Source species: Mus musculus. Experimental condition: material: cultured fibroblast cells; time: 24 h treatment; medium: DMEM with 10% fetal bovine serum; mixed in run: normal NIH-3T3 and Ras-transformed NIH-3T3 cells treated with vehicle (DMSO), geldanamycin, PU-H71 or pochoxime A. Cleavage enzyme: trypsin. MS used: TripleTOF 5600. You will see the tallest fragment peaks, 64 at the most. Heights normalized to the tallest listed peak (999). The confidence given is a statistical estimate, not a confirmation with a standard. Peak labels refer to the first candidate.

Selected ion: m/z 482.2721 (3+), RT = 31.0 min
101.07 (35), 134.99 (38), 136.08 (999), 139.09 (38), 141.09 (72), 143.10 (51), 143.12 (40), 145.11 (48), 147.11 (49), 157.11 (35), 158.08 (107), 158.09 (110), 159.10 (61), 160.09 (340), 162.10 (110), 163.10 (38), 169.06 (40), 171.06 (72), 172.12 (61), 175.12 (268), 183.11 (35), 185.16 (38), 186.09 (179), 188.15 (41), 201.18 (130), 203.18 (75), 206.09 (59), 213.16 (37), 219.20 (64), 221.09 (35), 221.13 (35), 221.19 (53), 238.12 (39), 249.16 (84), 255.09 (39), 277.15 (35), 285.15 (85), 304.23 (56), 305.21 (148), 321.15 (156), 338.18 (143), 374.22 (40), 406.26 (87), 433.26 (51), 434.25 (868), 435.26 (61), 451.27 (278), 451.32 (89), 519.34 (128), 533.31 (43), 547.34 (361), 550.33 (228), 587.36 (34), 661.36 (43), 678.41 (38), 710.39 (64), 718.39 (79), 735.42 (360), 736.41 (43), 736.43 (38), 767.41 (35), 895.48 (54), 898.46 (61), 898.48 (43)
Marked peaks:
136.08 → Y immonium
157.11 → y1-H2O+
158.09 → y1-NH3+
175.12 → y1+
185.16 → int(VL-CO)
186.09 → int(GQ)
213.16 → int(VL)
221.09 → int(YG)
249.16 → int(LY-CO)
277.15 → int(LY)
285.15 → int(GQV)
321.15 → y2-NH3+
338.18 → y2+
406.26 → a1+
434.25 → b1+
451.27 → y3+
519.34 → a2+
533.31 → y4-NH3+
547.34 → b2+
550.33 → y4+
661.36 → y5-NH3+
678.41 → y5+
710.39 → b3+
718.39 → y6-NH3+
735.42 → y6+
767.41 → b4+
895.48 → b5+
898.48 → y7+
Candidate: [iTRAQ8plex]-ELYGQVLYR
Probability correct: 0.99
Formula: C60[13C]7H105N16[15N]O18
Calculated mass: 1443.8029 Da
Share of listed intensity explained: 67%
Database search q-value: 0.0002
Protein's organism: Mus musculus
Precursor neutral mass: 1443.794 Da
Stretches of unproven order: none